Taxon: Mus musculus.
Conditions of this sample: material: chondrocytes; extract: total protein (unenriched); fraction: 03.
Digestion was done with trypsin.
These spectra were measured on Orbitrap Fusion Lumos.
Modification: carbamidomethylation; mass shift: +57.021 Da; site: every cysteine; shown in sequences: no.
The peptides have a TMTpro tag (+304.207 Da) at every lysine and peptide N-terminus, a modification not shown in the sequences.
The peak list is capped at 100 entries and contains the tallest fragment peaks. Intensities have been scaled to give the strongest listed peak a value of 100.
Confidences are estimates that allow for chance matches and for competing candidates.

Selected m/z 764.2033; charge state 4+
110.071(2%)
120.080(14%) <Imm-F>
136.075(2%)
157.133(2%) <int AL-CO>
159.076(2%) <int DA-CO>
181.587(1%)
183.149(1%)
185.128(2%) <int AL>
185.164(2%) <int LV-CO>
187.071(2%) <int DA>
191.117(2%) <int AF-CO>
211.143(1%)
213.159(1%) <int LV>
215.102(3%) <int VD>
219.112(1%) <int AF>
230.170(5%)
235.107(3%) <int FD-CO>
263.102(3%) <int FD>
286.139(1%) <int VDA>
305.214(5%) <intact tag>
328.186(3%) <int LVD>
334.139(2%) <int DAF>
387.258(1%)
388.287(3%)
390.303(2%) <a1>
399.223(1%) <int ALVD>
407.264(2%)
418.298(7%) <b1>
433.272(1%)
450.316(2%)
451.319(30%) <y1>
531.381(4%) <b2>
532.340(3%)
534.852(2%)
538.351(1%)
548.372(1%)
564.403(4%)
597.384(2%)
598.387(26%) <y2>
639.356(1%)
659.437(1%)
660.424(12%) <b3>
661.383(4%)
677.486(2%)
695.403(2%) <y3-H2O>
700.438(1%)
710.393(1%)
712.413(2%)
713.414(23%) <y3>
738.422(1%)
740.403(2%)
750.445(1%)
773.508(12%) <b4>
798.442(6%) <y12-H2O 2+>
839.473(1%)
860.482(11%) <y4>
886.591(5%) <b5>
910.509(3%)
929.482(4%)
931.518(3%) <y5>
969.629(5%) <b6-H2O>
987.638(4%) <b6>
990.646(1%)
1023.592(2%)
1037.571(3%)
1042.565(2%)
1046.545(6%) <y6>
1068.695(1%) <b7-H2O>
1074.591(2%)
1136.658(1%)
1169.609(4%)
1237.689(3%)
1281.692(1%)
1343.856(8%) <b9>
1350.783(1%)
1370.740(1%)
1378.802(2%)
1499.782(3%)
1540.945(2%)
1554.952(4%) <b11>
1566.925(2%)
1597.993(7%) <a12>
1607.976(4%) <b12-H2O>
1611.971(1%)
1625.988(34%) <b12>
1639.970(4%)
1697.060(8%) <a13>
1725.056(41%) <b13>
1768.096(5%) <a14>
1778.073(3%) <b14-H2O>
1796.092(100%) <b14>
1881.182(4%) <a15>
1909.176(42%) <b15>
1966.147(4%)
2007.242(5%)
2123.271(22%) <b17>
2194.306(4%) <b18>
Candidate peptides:
1. ILELLTVTRPNAVALVDAFDFK 99%
Molecular formula: C130[13C]14H235N29[15N]4O38 | Monoisotopic mass: 3052.7822 Da | Precursor mass error: +0.6 ppm | Matched intensity: 83% | Bond coverage: 18 of 21 | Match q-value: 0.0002 | Stretches of unproven order: V7-R9, P10-N11
Likely also present: DGALHMIGSLAEILLK, 3+, precursor 763.79. Ions: 564.40 y2, 661.38 b4, 677.49 y3, 929.48 b6, 990.65 y6, 1042.57 b7, 1370.74 b11, 1499.78 b12